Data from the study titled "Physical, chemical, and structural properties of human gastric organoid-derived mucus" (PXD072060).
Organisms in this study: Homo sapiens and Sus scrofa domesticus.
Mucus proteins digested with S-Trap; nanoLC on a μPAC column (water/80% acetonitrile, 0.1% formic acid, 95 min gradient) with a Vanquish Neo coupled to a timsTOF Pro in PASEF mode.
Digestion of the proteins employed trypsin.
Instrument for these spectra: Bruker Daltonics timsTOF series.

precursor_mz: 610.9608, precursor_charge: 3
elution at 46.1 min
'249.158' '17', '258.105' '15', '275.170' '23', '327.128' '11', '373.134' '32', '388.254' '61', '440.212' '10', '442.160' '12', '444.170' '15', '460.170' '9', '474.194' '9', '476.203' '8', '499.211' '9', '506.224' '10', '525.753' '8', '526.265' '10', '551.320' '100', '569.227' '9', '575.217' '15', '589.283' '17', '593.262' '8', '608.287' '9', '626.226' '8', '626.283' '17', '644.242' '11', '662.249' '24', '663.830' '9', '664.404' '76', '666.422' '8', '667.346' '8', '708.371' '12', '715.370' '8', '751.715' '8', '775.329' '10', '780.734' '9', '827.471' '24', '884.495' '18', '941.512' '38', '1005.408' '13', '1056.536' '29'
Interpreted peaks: [(275.170, "y3 +AGK"), (388.254, "y4 +I"), (551.320, "y5 +Y"), (664.404, "y6 +I"), (827.471, "y7 +Y"), (884.495, "y8 +G"), (941.512, "y9 +G"), (1056.536, "y10 +D"), (258.105, "b3 +GEA"), (373.134, "b4 +D"), (444.170, "b5 +A"), (575.217, "b6 +M"), (662.249, "b7 +S"), (775.329, "b8 +L"), (644.242, "b7-H2O")]
Proposed sequence: GEADAMSLDGGYIYIAGK (confidence 50%); alternatively GEADAMSLDGGYLYIAGK (confidence 50%)
Measured neutral mass: 1829.861 Da